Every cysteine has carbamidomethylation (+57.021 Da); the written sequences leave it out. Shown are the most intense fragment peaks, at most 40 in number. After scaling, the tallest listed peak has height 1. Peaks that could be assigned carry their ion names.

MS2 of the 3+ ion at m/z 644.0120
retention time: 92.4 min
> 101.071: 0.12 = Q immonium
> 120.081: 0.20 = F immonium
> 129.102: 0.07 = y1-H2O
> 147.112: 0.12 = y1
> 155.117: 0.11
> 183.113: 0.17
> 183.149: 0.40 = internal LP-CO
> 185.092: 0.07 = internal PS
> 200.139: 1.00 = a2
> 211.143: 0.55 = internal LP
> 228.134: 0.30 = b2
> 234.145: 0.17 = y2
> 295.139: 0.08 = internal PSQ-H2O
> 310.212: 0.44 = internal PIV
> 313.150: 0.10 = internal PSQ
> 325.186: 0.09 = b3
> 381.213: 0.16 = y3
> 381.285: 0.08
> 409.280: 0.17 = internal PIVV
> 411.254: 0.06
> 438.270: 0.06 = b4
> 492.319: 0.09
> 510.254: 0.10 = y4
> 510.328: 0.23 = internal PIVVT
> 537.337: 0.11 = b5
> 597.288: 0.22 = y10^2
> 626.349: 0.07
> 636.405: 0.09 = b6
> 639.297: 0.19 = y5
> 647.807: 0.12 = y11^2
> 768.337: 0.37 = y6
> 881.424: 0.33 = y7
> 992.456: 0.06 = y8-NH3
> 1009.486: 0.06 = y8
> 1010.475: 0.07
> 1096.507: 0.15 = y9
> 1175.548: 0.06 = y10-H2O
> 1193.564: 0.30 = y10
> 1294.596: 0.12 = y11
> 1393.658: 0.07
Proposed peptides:
#1 NLPIVVTPSQLEEEFSK - 99%
Modified residues: none
Theoretical neutral mass: 1929.0095 Da
Matched intensity: 90%
Source protein: NTF2 domain-containing protein (AXG93_1593s1500, A0A176WNK1)
Taxon: Marchantia polymorpha
Precursor neutral mass: 1929.014 Da

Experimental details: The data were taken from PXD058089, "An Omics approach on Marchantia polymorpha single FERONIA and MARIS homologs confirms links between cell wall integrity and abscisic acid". The specimen is from Marchantia polymorpha. For digestion, trypsin was used. Instrument: Q Exactive Plus (fragmentation by HCD).